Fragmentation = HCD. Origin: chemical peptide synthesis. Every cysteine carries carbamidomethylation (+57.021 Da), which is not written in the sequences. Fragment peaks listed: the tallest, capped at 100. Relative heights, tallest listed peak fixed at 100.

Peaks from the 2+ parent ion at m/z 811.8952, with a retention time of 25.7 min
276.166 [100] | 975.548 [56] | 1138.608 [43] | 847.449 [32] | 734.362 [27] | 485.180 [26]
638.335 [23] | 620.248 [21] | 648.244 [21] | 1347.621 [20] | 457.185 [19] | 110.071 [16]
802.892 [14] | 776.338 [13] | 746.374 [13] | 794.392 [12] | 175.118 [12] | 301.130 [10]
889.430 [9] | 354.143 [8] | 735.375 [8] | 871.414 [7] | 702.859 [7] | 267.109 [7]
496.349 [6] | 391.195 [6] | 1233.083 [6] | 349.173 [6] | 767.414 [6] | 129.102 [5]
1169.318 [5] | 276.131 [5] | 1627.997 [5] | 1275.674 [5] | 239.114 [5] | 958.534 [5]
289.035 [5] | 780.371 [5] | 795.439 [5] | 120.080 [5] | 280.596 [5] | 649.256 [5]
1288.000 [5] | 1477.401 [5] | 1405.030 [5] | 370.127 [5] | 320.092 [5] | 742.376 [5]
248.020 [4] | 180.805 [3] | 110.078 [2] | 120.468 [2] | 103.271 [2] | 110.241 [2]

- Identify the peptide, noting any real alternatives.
  MSEHYKITLEDTR
Confidence: very strong

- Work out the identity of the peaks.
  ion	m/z
y1	175.12
y2	276.17
y3	391.20
y6	734.36
y7	847.45
y8	975.55
y9	1138.61
y10	1275.67
y10++	638.34
y11++	702.86
y12++	746.37
b4	485.18
b5	648.24
b6	776.34
b7	889.43
b11	1347.62
b7-H2O	871.41
a4	457.19
a5	620.25
p-H2O++	802.89
int(EH-CO)	239.11
int(EH)	267.11
int(HY)	301.13
int(SEH)	354.14
imm(H)	110.07

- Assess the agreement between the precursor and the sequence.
  Theoretical m/z = 811.8958, thus error = -0.7 ppm.

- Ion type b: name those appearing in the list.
  b4, b5, b6, b7 and b11.

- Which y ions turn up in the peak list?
  y1, y2, y3, y6, y7, y8, y9, y10, y11 and y12.

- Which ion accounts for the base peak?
  Peak at m/z 276.166, assigned y2: the last 2 residues (TR), charge 1+.